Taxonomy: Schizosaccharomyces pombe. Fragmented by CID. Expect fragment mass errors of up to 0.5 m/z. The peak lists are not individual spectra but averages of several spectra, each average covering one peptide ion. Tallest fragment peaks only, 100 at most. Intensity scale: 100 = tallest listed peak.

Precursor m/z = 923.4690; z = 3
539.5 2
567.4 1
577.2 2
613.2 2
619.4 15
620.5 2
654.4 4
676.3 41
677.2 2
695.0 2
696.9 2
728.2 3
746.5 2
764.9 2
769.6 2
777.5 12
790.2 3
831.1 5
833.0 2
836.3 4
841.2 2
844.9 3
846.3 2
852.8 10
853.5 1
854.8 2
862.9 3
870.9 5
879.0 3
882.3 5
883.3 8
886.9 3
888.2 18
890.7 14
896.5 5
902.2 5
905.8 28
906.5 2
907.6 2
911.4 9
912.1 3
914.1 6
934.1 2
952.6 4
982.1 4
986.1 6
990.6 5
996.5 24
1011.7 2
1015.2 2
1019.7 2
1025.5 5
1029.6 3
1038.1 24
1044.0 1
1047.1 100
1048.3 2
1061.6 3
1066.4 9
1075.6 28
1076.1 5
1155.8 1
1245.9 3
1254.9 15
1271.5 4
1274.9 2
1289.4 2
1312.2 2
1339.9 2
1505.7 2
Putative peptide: FIPNDVNLEHGSSELLIITGPNM(ox)GGK [60%]
Fragment assignments: {"y6": 619.4, "y6 iso1": 620.5, "y7": 676.3, "y7 iso1": 677.2, "y8": 777.5, "y9": 890.7, "b18^2+": 996.5, "b19-H2O^2+": 1038.1, "b19^2+": 1047.1, "b20^2+": 1075.6, "y24^2+ or b23^2+": 1254.9}